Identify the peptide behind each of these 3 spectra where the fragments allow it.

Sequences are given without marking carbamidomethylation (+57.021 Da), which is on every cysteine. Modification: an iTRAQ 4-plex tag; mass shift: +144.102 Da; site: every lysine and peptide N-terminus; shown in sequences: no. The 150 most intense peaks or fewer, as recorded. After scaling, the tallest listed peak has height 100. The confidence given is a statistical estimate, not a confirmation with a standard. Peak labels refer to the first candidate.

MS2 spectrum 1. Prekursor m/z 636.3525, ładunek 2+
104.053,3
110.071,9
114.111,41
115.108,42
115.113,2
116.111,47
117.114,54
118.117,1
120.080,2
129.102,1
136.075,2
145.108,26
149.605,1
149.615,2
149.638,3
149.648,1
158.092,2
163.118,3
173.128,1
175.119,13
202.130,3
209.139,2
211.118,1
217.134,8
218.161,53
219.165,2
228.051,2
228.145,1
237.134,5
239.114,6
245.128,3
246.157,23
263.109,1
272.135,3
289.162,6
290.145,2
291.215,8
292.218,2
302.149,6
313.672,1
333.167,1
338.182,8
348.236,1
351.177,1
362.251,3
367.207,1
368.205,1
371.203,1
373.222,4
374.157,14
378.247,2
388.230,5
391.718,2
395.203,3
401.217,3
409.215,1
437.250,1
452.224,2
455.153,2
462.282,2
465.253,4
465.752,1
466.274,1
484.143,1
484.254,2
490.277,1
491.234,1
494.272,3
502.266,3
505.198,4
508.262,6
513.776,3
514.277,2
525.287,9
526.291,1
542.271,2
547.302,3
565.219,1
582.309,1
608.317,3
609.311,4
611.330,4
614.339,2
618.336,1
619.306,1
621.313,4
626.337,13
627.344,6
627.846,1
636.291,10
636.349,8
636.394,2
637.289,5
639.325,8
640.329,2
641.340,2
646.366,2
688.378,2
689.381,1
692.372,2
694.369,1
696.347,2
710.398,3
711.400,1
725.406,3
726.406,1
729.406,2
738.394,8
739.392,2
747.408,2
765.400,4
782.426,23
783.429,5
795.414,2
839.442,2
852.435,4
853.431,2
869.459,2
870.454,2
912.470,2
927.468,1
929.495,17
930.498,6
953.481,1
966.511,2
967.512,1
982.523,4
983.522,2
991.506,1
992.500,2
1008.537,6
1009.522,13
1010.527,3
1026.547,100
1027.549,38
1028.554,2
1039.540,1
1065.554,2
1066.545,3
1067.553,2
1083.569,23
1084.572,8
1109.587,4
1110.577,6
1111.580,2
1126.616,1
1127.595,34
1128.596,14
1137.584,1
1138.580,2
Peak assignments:
mz,ion
175.12,y1 +R
289.16,y2 +N
388.23,y3 +V
525.29,y4 +H
626.34,y5 +T
313.67,y5++
725.41,y6 +V
782.43,y7 +G
391.72,y7++
929.50,y8 +F
465.25,y8++
1026.55,y9 +P
513.78,y9++
246.16,b1 +T
490.28,b3 +PF
547.30,b4 +G
646.37,b5 +V
158.09,y1-NH3
272.14,y2-NH3
371.20,y3-NH3
508.26,y4-NH3
609.31,y5-NH3
765.40,y7-NH3
912.47,y8-NH3
1008.54,y9-H2O
1009.52,y9-NH3
729.41,b6-H2O
218.16,a1
462.28,a3
636.35,precursor++
209.14,internal HV-CO
211.12,internal TH-CO
217.13,internal PF-CO
237.13,internal HV
239.11,internal TH
245.13,internal PF
302.15,internal PFG
338.18,internal VTH
351.18,internal HVN
395.20,internal GVTH
401.22,internal PFGV
437.25,internal VTHV
452.22,internal THVN
502.27,internal PFGVT
639.33,internal PFGVTH
110.07,immonium H
120.08,immonium F
145.11,whole tag
114.11,reporter ion
115.11,reporter ion
115.11,reporter ion
116.11,reporter ion
117.11,reporter ion
118.12,reporter ion M+1
219.17,a1 M+1
465.75,y8++ M+1
514.28,y9++ M+1
526.29,y4 M+1
627.34,y5 M+1
640.33,internal PFGVTH M+1
726.41,y6 M+1
783.43,y7 M+1
930.50,y8 M+1
1010.53,y9-NH3 M+1
1027.55,y9 M+1
1028.55,y9 M+2
Interpretation: TPFGVTHVNR
Estimated confidence: near certain

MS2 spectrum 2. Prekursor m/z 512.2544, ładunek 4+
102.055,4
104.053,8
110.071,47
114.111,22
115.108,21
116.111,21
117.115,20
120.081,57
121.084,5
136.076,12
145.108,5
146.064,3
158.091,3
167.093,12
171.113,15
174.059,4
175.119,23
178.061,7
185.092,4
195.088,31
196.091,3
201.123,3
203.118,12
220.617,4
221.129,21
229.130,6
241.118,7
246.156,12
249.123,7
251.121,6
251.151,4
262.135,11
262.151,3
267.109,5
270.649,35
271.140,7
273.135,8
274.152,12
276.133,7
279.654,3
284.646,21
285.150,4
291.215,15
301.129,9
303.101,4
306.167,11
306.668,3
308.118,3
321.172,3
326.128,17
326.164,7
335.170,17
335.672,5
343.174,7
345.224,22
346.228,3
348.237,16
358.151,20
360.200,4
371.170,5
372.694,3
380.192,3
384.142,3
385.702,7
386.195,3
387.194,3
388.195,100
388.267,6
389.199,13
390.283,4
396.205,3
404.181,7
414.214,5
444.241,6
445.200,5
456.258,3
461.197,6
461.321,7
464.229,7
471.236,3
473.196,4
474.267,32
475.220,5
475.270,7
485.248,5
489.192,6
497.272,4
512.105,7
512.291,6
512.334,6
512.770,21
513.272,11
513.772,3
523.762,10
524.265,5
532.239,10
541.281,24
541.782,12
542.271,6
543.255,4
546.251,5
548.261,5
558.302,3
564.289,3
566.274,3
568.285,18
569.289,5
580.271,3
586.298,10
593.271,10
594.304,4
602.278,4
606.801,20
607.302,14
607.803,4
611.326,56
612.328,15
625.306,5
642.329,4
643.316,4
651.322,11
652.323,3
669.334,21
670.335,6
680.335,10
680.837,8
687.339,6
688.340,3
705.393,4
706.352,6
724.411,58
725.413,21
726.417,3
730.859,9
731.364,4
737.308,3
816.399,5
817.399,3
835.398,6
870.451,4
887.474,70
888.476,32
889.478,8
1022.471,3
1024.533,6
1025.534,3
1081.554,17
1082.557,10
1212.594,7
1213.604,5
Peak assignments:
mz,ion
175.12,y1 +R
246.16,y2 +A
345.22,y3 +V
474.27,y4 +E
611.33,y5 +H
306.17,y5++
724.41,y6 +L
887.47,y7 +Y
444.24,y7++
1024.53,y8 +H
1081.55,y9 +G
541.28,y9++
1212.59,y10 +M
606.80,y10++
680.34,y11++ +F
730.86,y12++ +T
274.15,b1 +E
388.20,b2 +N
485.25,b3 +P
586.30,b4 +T
687.34,b5 +T
1022.47,b8 +FMG
580.27,b9++ +H
158.09,y1-NH3
229.13,y2-NH3
456.26,y4-H2O
594.30,y5-NH3
870.45,y7-NH3
371.17,b2-NH3
568.29,b4-H2O
669.33,b5-H2O
816.40,b6-H2O
360.20,a2
558.30,a4
167.09,internal GH-CO
171.11,internal VA
195.09,internal GH
221.13,internal TF-CO
249.12,internal TF
251.15,internal LH
267.11,internal HE
273.14,internal HY-CO
301.13,internal HY
326.13,internal MGH
358.15,internal GHY
380.19,internal LHE
414.21,internal HYL
471.24,internal GHYL
473.20,internal FMGH
489.19,internal MGHY
543.26,internal YLHE
102.06,immonium E
104.05,immonium M
110.07,immonium H
120.08,immonium F
136.08,immonium Y
145.11,whole tag
114.11,reporter ion
115.11,reporter ion
116.11,reporter ion
117.12,reporter ion
121.08,immonium F M+1
196.09,internal GH M+1
306.67,y5++ M+1
346.23,y3 M+1
389.20,b2 M+1
475.27,y4 M+1
541.78,y9++ M+1
569.29,b4-H2O M+1
607.30,y10++ M+1
607.80,y10++ M+2
612.33,y5 M+1
670.34,b5-H2O M+1
680.84,y11++ M+1
688.34,b5 M+1
725.41,y6 M+1
726.42,y6 M+2
731.36,y12++ M+1
817.40,b6-H2O M+1
888.48,y7 M+1
889.48,y7 M+2
1025.53,y8 M+1
1082.56,y9 M+1
1213.60,y10 M+1
Interpretation: ENPTTFMGHYLHEVAR
Estimated confidence: near certain

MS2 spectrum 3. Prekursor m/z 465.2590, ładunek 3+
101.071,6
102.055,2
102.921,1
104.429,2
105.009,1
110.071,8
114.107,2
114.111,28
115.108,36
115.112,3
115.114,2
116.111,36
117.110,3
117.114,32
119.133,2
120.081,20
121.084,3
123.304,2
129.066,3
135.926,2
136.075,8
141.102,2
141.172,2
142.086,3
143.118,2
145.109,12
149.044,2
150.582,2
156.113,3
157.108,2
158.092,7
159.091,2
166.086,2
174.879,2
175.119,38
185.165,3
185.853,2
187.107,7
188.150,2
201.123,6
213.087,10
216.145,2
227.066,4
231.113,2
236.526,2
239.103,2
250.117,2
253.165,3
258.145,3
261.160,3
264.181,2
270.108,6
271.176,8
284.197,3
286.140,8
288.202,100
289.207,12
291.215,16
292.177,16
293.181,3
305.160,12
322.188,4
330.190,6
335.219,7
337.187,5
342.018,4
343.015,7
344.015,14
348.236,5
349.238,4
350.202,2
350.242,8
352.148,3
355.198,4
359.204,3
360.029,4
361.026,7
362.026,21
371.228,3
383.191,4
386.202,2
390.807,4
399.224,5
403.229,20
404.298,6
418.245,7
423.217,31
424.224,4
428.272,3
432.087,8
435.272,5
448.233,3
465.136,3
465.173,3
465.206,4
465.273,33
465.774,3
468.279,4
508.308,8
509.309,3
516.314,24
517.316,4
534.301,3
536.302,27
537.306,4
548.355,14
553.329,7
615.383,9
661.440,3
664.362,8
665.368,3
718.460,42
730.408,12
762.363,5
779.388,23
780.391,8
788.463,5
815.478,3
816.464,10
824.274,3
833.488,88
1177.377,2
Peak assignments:
mz,ion
175.12,y1 +R
288.20,y2 +L
403.23,y3 +D
516.31,y4 +L
615.38,y5 +V
730.41,y6 +D
292.18,b1 +F
423.22,b2 +M
536.30,b3 +L
664.36,b4 +Q
779.39,b5 +D
157.11,y1-H2O
158.09,y1-NH3
271.18,y2-NH3
386.20,y3-NH3
762.36,b5-NH3
264.18,a1
508.31,a3
101.07,immonium Q
120.08,immonium F
145.11,whole tag
114.11,reporter ion
114.11,reporter ion
115.11,reporter ion
115.11,reporter ion
115.11,reporter ion
116.11,reporter ion
117.11,reporter ion
117.11,reporter ion
121.08,immonium F M+1
289.21,y2 M+1
293.18,b1 M+1
424.22,b2 M+1
509.31,a3 M+1
517.32,y4 M+1
537.31,b3 M+1
665.37,b4 M+1
780.39,b5 M+1
Interpretation: FMLQDVLDLR
Estimated confidence: likely
Other possibilities: FMLQDVIDLR (long shot)
Mass alone cannot separate the I and L versions.

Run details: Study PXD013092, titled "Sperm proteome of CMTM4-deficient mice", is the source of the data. Sample: Mus musculus. Conditions of this sample: material: sperm; itraq mix: Cmtm4 knockout and wild type. Peptides were produced with trypsin as the protease. The peptides were measured on Q Exactive.